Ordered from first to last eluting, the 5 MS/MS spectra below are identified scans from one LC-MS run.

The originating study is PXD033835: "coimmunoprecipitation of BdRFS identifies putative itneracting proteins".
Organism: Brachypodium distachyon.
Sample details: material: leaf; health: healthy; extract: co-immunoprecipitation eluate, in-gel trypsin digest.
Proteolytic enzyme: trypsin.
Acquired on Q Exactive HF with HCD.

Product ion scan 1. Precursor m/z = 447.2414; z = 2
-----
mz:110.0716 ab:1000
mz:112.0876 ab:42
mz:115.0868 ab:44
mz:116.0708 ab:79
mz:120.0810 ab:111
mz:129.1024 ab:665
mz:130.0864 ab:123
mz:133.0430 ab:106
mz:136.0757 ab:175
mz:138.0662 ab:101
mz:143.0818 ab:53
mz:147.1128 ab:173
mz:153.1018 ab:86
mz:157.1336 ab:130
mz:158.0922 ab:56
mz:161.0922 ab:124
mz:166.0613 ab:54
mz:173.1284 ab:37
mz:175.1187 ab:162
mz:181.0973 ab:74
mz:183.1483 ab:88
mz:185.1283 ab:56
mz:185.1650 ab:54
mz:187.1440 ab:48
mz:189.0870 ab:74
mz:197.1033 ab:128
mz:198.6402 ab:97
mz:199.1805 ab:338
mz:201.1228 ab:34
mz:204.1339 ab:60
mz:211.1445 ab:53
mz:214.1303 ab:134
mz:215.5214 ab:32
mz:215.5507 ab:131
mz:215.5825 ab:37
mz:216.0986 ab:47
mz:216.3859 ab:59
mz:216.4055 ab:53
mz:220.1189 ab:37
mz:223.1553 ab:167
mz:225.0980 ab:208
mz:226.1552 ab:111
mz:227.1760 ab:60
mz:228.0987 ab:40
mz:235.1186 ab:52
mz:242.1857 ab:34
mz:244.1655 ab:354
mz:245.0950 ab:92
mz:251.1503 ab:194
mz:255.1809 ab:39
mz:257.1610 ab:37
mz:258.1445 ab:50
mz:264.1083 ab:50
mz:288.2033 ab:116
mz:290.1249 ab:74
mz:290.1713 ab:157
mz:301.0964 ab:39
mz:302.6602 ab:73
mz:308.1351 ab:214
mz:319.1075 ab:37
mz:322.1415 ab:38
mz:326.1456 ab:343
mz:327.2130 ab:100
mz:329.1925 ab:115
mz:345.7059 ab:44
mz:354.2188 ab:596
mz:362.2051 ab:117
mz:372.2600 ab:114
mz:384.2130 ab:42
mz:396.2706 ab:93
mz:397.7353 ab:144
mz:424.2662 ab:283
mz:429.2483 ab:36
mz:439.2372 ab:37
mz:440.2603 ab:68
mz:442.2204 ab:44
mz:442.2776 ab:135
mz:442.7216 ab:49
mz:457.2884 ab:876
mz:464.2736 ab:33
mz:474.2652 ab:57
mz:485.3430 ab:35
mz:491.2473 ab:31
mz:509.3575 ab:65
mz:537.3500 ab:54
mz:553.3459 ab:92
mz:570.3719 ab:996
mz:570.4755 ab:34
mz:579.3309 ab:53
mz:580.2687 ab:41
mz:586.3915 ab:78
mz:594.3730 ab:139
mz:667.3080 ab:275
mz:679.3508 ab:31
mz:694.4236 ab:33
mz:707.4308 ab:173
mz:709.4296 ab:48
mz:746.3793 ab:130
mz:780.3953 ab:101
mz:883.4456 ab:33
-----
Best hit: ILSSMSQK (high)
Explained peaks: y1-H2O = 129.1024; y1-NH3 = 130.0864; y1 = 147.1128; a2 = 199.1805; b2 = 227.1760; y2-H2O = 257.1610; y2-NH3 = 258.1445; y3 = 362.2051; y5 = 580.2687; y6 = 667.3080; y7 = 780.3953

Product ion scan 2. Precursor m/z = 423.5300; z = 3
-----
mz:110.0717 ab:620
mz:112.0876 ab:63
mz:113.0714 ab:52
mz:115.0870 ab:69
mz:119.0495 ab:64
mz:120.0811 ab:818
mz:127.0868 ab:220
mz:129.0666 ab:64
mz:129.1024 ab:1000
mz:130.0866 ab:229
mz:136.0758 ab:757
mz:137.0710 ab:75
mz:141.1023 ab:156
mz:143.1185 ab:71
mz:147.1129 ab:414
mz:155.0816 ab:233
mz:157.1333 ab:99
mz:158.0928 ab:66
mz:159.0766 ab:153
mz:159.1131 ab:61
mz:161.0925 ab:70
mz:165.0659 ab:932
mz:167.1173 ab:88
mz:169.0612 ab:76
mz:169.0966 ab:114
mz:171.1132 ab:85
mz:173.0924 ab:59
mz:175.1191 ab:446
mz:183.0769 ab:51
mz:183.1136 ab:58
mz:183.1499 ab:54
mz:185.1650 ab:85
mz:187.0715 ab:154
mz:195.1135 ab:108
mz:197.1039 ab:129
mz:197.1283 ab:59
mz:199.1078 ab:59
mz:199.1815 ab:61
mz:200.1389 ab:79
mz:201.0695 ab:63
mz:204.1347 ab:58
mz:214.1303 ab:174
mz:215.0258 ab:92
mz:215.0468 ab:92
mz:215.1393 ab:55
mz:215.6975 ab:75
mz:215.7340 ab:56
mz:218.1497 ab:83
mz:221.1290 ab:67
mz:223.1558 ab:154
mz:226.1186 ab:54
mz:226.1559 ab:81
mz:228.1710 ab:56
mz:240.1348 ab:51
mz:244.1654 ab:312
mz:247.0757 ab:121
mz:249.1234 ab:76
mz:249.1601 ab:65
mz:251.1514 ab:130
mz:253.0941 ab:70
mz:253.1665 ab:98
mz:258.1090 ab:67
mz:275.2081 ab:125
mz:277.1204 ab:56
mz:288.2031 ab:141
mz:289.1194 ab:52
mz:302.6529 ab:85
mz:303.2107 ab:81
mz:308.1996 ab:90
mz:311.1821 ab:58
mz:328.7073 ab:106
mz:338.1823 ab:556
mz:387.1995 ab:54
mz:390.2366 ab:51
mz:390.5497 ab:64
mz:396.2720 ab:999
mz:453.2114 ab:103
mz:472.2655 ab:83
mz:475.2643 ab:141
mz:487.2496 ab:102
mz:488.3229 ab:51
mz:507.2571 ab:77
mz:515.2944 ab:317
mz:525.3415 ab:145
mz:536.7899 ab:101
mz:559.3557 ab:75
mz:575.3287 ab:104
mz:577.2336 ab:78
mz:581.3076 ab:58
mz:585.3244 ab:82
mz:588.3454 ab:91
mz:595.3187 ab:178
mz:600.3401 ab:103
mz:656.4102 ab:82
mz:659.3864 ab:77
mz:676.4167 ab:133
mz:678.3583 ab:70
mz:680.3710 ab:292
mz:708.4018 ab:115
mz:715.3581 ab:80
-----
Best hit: GPFEC[Carbamidomethyl]YPDRK (high)
Explained peaks: imm(R-NH3) = 112.0876; imm(F) = 120.0811; a2 = 127.0868; y1-H2O = 129.1024; y1-NH3 = 130.0866; imm(Y) = 136.0758; b2-H2O = 137.0710; y1 = 147.1129; b2 = 155.0816; y2 = 303.2107; y4 = 515.2944; y5 = 678.3583

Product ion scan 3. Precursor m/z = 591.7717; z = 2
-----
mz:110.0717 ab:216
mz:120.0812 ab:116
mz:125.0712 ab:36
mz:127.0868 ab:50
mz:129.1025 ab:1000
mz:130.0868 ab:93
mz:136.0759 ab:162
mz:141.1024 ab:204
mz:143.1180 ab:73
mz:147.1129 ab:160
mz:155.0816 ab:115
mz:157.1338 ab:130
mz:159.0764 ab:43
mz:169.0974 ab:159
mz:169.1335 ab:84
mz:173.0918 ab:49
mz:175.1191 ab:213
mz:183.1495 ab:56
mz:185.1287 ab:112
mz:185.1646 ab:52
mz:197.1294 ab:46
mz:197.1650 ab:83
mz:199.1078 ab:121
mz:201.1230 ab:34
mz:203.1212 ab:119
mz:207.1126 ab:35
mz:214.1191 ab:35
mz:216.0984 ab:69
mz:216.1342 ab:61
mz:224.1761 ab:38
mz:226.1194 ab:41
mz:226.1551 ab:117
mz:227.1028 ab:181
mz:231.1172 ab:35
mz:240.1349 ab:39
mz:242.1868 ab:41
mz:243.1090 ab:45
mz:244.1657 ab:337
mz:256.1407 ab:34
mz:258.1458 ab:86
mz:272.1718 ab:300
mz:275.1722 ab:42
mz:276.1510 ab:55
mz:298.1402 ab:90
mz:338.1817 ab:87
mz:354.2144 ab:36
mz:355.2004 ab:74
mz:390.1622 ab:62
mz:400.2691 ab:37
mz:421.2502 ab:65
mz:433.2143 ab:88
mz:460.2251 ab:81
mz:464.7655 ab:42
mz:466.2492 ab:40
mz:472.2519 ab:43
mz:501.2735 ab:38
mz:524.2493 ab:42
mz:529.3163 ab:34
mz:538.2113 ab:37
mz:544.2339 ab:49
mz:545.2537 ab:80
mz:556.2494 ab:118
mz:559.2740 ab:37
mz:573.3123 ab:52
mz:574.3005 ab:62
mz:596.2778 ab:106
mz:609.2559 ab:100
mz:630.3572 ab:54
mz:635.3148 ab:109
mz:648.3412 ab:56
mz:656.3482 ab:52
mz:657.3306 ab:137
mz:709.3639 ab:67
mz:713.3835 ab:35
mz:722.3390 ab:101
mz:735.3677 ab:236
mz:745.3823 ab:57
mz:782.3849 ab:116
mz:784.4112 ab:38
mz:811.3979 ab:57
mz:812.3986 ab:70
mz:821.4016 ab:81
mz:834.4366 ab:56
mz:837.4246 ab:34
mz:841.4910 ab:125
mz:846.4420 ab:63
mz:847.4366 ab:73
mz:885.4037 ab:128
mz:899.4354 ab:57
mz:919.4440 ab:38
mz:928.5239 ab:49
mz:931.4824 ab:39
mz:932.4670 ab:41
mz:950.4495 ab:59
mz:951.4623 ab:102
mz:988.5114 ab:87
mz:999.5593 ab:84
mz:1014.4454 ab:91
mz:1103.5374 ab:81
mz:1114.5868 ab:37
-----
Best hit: APEYLAM[Oxidation]DEK (very high)
Explained peaks: y1-H2O = 129.1025; y1-NH3 = 130.0868; imm(Y) = 136.0759; a2 = 141.1024; y1 = 147.1129; b2 = 169.0974; y2-H2O = 258.1458; b3 = 298.1402; y5-CH4SO = 545.2537; y9^2 = 556.2494; y5 = 609.2559; y6 = 722.3390; y7-CH4SO = 821.4016; y7 = 885.4037; y8-CH4SO = 950.4495; y8 = 1014.4454
Further peaks fit a co-eluting peptide: KLVNSKDGPVSFEQPK (3+), giving b2 = 242.1868; y2 = 244.1657; y6 = 735.3677; y7 = 834.4366; y8 = 931.4824; y9 = 988.5114; y10 = 1103.5374

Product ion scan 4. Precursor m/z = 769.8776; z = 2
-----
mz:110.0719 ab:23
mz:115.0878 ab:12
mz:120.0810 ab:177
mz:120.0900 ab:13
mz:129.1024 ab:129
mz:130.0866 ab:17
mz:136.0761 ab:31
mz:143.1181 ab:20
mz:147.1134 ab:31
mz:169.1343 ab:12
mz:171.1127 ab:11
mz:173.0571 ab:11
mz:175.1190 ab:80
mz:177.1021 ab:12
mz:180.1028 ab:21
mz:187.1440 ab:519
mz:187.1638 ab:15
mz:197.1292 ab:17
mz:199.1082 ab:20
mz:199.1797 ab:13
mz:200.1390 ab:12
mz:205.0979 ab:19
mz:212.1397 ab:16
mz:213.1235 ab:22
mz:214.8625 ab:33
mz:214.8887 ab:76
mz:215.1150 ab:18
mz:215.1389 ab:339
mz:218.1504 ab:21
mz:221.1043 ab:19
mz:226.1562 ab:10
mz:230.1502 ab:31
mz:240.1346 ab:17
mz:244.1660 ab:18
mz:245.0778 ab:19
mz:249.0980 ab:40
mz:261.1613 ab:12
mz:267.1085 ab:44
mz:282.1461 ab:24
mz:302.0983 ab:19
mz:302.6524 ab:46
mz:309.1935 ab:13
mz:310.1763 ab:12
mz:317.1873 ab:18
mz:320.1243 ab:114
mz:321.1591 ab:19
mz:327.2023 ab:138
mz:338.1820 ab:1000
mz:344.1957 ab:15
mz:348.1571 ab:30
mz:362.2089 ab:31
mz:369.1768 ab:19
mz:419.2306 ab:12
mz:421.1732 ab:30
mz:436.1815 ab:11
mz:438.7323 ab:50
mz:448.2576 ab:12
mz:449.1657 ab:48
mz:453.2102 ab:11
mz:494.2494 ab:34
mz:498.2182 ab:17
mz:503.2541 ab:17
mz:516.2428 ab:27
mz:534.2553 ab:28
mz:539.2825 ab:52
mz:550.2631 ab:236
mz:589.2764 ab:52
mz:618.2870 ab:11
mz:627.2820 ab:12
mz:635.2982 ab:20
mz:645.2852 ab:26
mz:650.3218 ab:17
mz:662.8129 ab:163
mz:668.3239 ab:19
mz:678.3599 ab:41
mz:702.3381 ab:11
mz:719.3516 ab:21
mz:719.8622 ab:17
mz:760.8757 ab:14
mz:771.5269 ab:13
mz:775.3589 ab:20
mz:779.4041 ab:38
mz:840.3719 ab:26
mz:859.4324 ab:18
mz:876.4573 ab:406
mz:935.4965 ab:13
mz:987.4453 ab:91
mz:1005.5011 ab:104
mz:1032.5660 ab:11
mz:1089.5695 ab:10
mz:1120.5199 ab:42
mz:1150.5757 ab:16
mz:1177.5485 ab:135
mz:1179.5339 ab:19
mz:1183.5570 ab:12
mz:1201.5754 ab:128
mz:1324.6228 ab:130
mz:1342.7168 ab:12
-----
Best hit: TLFGDEPTKPDYR (very high)
Explained peaks: imm(F) = 120.0810; imm(Y) = 136.0761; int. PT-CO = 171.1127; int. GD = 173.0571; y1 = 175.1190; int. FG-CO = 177.1021; a2 = 187.1440; b2-H2O = 197.1292; int. PT = 199.1082; int. FG = 205.0979; int. TK-H2O = 212.1397; b2 = 215.1389; int. KP = 226.1562; int. TK = 230.1502; int. DE = 245.0778; int. LF = 261.1613; int. GDE = 302.0983; int. PTK-H2O = 309.1935; int. FGD = 320.1243; y2-NH3 = 321.1591; int. PTK = 327.2023; y2 = 338.1820; b3-H2O = 344.1957; b3 = 362.2089; b4 = 419.2306; y3-NH3 = 436.1815; y7^2 = 438.7323; int. FGDE = 449.1657; y3 = 453.2102; y8-H2O^2 = 494.2494; y8^2 = 503.2541; b5-H2O = 516.2428; b5 = 534.2553; int. PTKPD = 539.2825; y4 = 550.2631; y10^2 = 589.2764; b6-H2O = 645.2852; y11^2 = 662.8129; y5 = 678.3599; y12^2 = 719.3516; parent-H2O^2 = 760.8757; y6 = 779.4041; y7-NH3 = 859.4324; y7 = 876.4573; y8 = 1005.5011; y9 = 1120.5199; y10 = 1177.5485; b11-H2O = 1183.5570; b11 = 1201.5754; y11 = 1324.6228

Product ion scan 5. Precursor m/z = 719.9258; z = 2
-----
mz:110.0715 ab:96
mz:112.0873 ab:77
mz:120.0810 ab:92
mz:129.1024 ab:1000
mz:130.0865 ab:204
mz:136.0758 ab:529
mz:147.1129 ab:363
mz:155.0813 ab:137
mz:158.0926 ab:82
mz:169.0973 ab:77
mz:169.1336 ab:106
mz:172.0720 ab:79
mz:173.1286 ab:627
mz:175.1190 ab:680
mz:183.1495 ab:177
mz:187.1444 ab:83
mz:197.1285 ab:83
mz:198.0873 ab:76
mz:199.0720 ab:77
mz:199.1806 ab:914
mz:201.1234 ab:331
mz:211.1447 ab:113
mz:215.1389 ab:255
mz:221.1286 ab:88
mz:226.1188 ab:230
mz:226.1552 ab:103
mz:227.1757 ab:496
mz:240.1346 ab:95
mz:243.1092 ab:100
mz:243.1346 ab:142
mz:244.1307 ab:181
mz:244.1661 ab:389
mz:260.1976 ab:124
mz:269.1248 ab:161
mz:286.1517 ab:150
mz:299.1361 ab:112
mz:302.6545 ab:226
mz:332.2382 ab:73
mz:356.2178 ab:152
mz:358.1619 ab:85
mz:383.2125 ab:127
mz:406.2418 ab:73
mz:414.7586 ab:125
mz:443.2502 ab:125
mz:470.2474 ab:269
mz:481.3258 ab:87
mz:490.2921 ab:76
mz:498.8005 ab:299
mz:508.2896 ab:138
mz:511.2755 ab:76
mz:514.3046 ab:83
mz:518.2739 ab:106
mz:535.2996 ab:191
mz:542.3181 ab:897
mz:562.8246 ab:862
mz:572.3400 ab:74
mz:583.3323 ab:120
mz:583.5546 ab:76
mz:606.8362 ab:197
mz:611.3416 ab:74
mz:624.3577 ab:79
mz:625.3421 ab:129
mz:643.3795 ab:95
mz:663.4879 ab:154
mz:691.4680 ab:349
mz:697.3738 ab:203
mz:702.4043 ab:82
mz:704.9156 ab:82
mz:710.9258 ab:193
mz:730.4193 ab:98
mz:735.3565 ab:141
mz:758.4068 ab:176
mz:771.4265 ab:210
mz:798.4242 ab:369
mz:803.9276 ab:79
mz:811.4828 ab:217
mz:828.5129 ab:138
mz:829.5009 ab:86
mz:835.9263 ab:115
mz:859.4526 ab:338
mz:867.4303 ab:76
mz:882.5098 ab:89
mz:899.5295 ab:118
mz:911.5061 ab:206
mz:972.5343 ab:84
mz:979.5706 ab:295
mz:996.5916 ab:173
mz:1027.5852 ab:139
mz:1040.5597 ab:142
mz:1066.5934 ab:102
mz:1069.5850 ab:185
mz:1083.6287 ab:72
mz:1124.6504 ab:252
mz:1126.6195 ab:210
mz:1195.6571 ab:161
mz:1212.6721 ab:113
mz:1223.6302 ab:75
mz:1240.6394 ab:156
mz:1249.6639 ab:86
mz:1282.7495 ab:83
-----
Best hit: LIESPAPSIISRR (very high)
Explained peaks: imm(R-NH3) = 112.0873; y1-NH3 = 158.0926; y1 = 175.1190; a2 = 199.1806; b2 = 227.1757; b3 = 356.2178; y7-NH3^2 = 406.2418; y7^2 = 414.7586; b4 = 443.2502; y9-NH3^2 = 490.2921; y9^2 = 498.8005; y4-NH3 = 514.3046; y10^2 = 542.3181; y11^2 = 606.8362; b6 = 611.3416; b12-NH3^2 = 624.3577; parent-H2O^2 = 710.9258; y7-NH3 = 811.4828; y7 = 828.5129; y8-NH3 = 882.5098; y9-NH3 = 979.5706; y9 = 996.5916; y10-NH3 = 1066.5934; y10 = 1083.6287; y11-NH3 = 1195.6571; y11 = 1212.6721
Further peaks fit a co-eluting peptide: KRPVPIPGSGMQLTNISHAR (3+), giving y3 = 383.2125; y4 = 470.2474; b4 = 481.3258; y5 = 583.3323; y6 = 697.3738; y7 = 798.4242; y8 = 911.5061